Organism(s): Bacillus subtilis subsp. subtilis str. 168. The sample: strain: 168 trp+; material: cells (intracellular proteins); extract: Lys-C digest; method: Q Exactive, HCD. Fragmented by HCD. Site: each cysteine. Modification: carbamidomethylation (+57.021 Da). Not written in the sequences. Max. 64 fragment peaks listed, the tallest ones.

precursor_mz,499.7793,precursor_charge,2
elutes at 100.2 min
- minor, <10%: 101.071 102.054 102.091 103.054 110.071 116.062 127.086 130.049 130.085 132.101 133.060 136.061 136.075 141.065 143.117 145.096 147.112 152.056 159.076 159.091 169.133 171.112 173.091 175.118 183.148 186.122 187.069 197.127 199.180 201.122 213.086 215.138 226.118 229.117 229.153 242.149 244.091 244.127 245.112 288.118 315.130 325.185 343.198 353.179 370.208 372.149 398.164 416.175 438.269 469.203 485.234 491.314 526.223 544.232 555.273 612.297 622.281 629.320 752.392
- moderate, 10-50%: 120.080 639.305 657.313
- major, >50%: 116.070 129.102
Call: TADQAGLIIP (secure)
Share of listed intensity explained: 42%
Bond coverage: 7 of 9
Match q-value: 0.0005
Source protein: Large ribosomal subunit protein uL11 (rplK, Q06796)
Taxon: Bacillus subtilis
Neutral mass: 997.544 Da
Peptide ends: one end was not made by the enzyme
Ion assignments:
ion	m/z
imm(Q)	101.071
y1	116.070
a2	145.096
b2	173.091
y2	229.153
internal AGL	242.149
b3	288.118
internal ADQ	315.130
internal QAGL	370.208
internal DQAG	372.149
b4-H2O	398.164
b4	416.175
b5-H2O	469.203
b6-H2O	526.223
b6	544.232
a7	629.320
b7-H2O	639.305
b7	657.313
b8-H2O	752.392